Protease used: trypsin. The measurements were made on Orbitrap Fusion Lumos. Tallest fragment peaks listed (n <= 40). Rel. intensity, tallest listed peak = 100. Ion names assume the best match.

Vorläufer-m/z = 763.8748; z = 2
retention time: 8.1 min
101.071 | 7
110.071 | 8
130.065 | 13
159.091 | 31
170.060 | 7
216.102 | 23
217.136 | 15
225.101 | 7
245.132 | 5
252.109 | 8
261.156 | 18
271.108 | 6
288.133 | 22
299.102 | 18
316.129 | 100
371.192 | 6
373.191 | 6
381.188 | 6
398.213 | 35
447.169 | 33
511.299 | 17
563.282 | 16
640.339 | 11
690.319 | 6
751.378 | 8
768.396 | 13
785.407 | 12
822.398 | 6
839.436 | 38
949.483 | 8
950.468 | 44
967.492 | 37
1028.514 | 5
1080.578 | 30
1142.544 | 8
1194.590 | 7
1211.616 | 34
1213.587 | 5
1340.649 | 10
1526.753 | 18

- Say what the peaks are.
  101.071 = Imm-Q, 110.071 = Imm-H, 159.091 = Imm-W, 217.136 = int(MI-CO), 245.132 = int(MI), 252.109 = int(HN), 261.156 = y2, 288.133 = a2, 316.129 = b2, 371.192 = int(QEL), 373.191 = int(MIQ), 381.188 = y3-NH3, 398.213 = y3, 447.169 = b3, 511.299 = y4, 640.339 = y5, 751.378 = y6-NH3, 768.396 = y6, 839.436 = y7, 949.483 = y8-H2O, 950.468 = y8-NH3, 967.492 = y8, 1080.578 = y9, 1194.590 = y10-NH3, 1211.616 = y10, 1340.649 = y11

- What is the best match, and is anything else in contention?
  WEMIQAQELHNK
Probability: 0.99

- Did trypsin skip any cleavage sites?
  None were missed.

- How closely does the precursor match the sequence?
  The m/z calculates to 763.8747, so the error is +0.2 ppm.

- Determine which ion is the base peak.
  That's b2 at m/z 316.129, in other words the first 2 residues (WE), charge 1+.